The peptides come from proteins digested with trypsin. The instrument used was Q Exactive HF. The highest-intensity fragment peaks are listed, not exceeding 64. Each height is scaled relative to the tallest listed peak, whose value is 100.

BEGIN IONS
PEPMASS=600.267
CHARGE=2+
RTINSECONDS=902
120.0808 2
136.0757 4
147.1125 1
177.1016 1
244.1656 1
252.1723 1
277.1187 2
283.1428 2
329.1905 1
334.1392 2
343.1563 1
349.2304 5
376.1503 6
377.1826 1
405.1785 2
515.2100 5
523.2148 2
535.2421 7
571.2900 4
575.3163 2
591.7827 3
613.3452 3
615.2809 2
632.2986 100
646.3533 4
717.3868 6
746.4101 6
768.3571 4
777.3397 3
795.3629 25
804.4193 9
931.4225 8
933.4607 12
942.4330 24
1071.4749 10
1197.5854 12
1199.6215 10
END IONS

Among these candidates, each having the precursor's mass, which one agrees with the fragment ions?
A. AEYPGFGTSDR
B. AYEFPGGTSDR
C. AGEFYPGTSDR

The answer is C, AGEFYPGTSDR. b and y ions matched to peaks: 2 for A, 2 for B and 7 for C.

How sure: 0.99
Ions assigned: 632.2986 is y6, 795.3629 is y7, 942.4330 is y8, 1071.4749 is y9, 535.2421 is y5, 136.0757 is imm. Y, 615.2809 is y6-NH3, 277.1187 is int EF, 334.1392 is int GEF, 120.0808 is imm. F, 405.1785 is b4, 377.1826 is y3